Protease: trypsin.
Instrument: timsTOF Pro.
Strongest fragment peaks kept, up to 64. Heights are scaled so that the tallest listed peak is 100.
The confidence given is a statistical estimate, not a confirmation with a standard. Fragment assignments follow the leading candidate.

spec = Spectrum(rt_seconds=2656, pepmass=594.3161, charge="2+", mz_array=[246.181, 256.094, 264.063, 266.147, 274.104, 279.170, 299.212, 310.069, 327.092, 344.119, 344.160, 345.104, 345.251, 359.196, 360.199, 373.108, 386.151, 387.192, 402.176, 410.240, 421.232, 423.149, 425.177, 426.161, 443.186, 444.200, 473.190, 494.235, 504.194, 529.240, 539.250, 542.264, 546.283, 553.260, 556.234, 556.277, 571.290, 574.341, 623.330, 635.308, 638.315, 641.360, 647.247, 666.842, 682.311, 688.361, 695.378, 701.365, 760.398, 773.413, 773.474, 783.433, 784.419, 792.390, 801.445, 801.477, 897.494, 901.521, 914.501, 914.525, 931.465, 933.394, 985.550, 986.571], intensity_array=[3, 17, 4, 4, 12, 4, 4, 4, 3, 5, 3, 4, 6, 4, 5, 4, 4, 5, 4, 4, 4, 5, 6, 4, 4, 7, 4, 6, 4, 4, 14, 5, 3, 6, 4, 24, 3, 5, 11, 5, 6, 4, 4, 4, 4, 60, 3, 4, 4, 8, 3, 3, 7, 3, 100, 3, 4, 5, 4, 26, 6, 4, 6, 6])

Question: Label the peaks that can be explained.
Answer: {"246.181": "y2", "256.094": "b3-18", "274.104": "b3", "344.119": "internal DNN", "345.251": "y3", "387.192": "b4", "443.186": "internal DNNV", "688.361": "y6", "783.433": "y7-18", "784.419": "y7-17", "801.445": "y7", "897.494": "y8-17", "914.525": "y8", "985.550": "y9"}

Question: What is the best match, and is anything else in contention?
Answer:
- DSALLDNNVVK, near certain

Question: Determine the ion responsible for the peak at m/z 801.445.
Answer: What appears at m/z 801.445 is y7, namely the last 7 residues (LDNNVVK), charge 1+.